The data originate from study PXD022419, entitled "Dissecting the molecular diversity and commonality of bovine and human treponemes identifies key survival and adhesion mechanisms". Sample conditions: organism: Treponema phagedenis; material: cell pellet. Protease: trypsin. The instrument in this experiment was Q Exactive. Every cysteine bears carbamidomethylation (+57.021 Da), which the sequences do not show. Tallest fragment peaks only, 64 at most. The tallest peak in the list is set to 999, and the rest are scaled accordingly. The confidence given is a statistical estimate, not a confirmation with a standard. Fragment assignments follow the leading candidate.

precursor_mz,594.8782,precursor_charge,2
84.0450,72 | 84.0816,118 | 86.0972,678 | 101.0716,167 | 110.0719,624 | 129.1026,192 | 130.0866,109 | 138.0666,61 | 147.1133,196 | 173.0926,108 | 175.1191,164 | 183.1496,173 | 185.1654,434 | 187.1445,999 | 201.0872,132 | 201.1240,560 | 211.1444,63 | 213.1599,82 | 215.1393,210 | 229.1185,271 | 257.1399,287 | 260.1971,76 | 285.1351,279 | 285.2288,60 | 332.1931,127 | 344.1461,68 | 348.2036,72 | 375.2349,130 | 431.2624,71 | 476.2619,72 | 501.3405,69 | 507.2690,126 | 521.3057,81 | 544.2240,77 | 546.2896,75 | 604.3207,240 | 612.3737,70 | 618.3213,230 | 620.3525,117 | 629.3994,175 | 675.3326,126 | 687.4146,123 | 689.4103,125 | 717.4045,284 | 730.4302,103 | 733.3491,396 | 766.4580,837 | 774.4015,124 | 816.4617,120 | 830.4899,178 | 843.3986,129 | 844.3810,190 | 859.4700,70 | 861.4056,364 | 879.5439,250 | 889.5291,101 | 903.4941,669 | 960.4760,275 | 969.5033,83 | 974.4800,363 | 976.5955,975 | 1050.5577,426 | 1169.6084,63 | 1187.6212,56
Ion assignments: {"imm. Q-NH3": 84.0450, "imm. K-NH3": 84.0816, "imm. L/I": 86.0972, "imm. Q": 101.0716, "imm. H": 110.0719, "y(1)-H2O": 129.1026, "y(1)-NH3": 130.0866, "y(1)": 147.1133, "a(2)": 185.1654, "b(2)": 213.1599, "y(2)": 260.1971, "int. PLH": 348.2036, "int. PLHQ": 476.2619, "y(4)": 501.3405, "int. LHQQ": 507.2690, "int. PLHQQ": 604.3207, "y(5)-NH3": 612.3737, "y(5)": 629.3994, "int. PLHQQI": 717.4045, "y(6)": 766.4580, "y(7)": 879.5439, "y(8)": 976.5955}
Top candidate: VIPLHQQILK (0.99)
Mods: none
Chemical formula: C56H97N15O13
Matched intensity: 41%
Observed mass: 1187.742 Da
Residues whose order the peaks leave open: V1-I2, Q7-I8
Probable second peptide in the scan: TIAEVEDVANK (2+), giving b(2) 215.1393, y(3) 332.1931, y(4) 431.2624, y(5) 546.2896, y(6) 675.3326, y(7) 774.4015, y(9) 974.4800